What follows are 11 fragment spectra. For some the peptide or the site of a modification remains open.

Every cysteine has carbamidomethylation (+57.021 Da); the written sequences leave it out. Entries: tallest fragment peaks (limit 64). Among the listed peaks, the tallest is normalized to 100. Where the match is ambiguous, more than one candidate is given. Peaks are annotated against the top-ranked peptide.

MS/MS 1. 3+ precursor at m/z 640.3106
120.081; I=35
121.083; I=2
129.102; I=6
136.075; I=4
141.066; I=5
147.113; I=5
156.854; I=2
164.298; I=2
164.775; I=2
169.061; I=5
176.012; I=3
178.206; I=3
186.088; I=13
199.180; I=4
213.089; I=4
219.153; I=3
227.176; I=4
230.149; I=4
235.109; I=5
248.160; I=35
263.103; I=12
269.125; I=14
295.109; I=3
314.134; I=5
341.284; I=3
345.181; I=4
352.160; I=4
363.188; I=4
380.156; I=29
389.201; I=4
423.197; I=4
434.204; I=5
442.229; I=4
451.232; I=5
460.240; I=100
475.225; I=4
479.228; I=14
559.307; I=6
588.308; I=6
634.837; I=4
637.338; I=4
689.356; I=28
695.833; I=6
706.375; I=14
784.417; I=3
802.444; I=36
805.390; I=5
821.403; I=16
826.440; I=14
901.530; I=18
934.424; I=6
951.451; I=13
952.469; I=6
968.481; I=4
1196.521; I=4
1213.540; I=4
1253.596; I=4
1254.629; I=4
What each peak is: -
Sequence: unidentified

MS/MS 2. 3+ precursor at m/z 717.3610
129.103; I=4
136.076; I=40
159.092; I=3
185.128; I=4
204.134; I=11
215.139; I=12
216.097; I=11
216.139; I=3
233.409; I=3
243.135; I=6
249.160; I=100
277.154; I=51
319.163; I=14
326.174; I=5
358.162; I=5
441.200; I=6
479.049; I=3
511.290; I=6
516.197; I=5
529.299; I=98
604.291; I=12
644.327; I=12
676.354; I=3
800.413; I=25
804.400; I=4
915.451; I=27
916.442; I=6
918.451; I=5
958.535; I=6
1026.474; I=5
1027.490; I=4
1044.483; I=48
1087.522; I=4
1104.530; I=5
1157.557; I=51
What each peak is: -
Sequence: no reliable match

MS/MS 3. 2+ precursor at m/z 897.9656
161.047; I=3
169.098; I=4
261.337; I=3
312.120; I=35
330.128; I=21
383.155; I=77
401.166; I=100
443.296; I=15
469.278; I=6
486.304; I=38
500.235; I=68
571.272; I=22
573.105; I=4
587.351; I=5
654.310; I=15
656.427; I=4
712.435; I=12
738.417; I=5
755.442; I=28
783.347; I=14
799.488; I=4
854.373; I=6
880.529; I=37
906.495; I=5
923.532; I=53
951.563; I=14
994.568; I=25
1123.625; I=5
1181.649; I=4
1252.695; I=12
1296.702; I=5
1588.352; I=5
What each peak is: -
Sequence: no reliable match

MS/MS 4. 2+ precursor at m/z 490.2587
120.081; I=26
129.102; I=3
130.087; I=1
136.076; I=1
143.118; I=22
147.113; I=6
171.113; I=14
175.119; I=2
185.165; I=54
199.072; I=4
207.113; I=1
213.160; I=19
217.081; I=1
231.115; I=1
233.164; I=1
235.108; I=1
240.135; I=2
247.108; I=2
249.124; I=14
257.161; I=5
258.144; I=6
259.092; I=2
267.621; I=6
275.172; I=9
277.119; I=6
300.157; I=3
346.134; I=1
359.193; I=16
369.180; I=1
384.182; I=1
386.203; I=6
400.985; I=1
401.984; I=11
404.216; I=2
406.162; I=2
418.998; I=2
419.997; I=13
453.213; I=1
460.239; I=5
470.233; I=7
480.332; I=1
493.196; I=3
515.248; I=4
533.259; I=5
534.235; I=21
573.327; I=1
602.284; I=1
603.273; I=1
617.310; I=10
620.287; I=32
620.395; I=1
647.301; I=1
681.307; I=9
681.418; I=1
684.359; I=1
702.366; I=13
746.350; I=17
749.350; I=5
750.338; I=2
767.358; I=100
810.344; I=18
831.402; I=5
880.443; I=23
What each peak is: 147.11 y1, 275.17 y2, 404.22 y3, 533.26 y4, 620.29 y5, 767.36 y6, 384.18 y6^2+, 880.44 y7, 213.16 b2, 129.10 y1-18, 130.09 y1-17, 257.16 y2-18, 258.14 y2-17, 386.20 y3-18, 515.25 y4-18, 602.28 y5-18, 749.35 y6-18, 750.34 y6-17, 185.17 a2, 199.07 int SE-18, 207.11 int FS-28, 217.08 int SE, 235.11 int FS, 259.09 int EE, 493.20 int FSEE, 120.08 imm. F
Sequence: VLFSEEQK
Probability correct: 0.99

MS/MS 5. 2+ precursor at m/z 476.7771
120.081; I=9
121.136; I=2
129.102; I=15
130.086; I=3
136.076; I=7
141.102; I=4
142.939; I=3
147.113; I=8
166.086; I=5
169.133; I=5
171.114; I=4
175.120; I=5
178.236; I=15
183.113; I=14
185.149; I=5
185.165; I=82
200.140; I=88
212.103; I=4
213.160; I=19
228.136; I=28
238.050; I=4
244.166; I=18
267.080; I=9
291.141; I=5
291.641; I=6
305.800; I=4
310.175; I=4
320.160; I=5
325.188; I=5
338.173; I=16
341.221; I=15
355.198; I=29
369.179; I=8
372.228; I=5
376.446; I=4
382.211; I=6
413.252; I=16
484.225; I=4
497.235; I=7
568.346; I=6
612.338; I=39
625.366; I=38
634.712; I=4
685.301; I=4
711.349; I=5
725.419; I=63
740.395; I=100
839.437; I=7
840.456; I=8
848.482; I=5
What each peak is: 147.11 y1, 244.17 y2, 372.23 y3, 568.35 y5, 625.37 y6, 740.40 y7, 213.16 b2, 129.10 y1-18, 130.09 y1-17, 355.20 y3-17, 310.18 b3-18, 185.17 a2, 200.14 int VQ-28, 228.14 int VQ, 325.19 int PVQ, 369.18 int VDGP, 382.21 int GPVQ
Sequence: LVDGPVQPK
Probability correct: 0.90

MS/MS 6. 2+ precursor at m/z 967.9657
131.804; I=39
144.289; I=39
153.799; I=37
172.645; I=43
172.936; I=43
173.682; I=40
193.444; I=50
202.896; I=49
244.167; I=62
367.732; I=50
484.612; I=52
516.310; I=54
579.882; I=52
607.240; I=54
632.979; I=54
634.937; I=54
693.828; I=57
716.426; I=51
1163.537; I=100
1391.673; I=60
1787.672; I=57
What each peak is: -
Sequence: none found

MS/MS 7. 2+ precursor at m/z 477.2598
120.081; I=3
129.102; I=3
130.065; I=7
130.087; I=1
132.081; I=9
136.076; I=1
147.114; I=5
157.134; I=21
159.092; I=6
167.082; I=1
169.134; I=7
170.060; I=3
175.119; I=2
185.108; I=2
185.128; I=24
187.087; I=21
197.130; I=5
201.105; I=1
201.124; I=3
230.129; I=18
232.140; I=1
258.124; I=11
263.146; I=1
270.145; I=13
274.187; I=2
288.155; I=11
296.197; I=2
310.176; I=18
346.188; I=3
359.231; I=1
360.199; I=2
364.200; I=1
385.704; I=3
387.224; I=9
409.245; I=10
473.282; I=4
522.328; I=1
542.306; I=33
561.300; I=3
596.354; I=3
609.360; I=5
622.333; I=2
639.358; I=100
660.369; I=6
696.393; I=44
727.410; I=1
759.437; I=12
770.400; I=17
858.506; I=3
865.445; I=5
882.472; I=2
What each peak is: 147.11 y1, 310.18 y2, 409.25 y3, 522.33 y4, 609.36 y5, 696.39 y6, 882.47 y7, 258.12 b2, 129.10 y1-18, 130.09 y1-17, 865.45 y7-17, 230.13 a2, 270.15 int SSI-18, 288.16 int SSI, 387.22 int SSIV, 136.08 imm. Y, 159.09 imm. W
Sequence: AWSSIVYK
Probability correct: 0.99

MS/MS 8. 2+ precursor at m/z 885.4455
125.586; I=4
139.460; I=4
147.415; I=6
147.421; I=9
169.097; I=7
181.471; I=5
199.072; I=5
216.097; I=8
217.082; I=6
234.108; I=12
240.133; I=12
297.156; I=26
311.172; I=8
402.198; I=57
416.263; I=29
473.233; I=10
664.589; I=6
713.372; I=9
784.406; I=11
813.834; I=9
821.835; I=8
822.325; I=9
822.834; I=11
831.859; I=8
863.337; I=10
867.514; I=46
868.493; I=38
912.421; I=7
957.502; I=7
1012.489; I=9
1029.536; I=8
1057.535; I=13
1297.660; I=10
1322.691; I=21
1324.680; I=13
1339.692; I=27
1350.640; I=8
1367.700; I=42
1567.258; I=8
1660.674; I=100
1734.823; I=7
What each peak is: -
Sequence: no confident match

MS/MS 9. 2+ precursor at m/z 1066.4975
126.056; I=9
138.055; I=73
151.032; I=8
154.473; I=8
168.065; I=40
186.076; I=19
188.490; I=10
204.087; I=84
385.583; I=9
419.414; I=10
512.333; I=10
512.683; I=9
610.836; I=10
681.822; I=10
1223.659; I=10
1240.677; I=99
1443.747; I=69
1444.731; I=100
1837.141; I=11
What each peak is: -
Sequence: no peptide assigned

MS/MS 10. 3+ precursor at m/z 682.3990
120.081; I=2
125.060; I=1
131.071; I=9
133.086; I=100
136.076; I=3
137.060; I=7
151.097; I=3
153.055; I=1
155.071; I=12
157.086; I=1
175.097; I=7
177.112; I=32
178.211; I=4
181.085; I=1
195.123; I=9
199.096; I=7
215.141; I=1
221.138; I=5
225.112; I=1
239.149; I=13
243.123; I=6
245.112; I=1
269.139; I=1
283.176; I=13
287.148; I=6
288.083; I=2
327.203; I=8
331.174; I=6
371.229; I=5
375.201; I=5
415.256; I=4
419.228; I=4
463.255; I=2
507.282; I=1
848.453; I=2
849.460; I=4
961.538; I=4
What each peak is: -
Sequence: unknown

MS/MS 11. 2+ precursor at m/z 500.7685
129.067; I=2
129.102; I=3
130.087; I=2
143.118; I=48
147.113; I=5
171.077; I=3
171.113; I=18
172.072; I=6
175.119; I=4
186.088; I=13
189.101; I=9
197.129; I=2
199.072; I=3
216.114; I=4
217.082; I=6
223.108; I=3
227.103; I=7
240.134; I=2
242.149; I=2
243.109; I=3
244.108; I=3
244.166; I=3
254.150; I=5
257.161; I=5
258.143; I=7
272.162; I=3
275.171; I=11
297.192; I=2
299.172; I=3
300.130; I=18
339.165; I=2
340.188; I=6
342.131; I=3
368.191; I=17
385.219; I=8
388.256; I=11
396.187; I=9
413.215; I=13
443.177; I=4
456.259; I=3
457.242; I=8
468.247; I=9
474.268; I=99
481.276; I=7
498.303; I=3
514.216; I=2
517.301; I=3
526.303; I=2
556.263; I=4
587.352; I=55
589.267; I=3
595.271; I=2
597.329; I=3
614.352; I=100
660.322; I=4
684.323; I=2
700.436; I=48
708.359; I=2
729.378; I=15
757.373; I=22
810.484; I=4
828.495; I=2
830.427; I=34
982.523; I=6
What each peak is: 147.11 y1, 275.17 y2, 388.26 y3, 517.30 y4, 614.35 y5, 729.38 y6, 830.43 y7, 171.11 b2, 272.16 b3, 129.10 y1-18, 130.09 y1-17, 257.16 y2-18, 258.14 y2-17, 597.33 y5-17, 254.15 b3-18, 595.27 b6-18, 708.36 b7-18, 143.12 a2, 244.17 a3, 340.19 int PEI, 342.13 int DPE, 443.18 int TDPE, 468.25 int PEIQ
Sequence: GLTDPEIQK
Probability correct: 0.99

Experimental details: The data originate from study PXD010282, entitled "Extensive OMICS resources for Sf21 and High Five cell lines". Organisms in this study: Spodoptera frugiperda and Trichoplusia ni. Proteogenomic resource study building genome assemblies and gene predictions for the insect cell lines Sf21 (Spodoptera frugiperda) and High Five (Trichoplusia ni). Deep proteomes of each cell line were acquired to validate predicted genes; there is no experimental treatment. The enzyme used for digestion was trypsin. Multiply charged fragments may be listed at their singly charged m/z, since the data were charge-deconvoluted.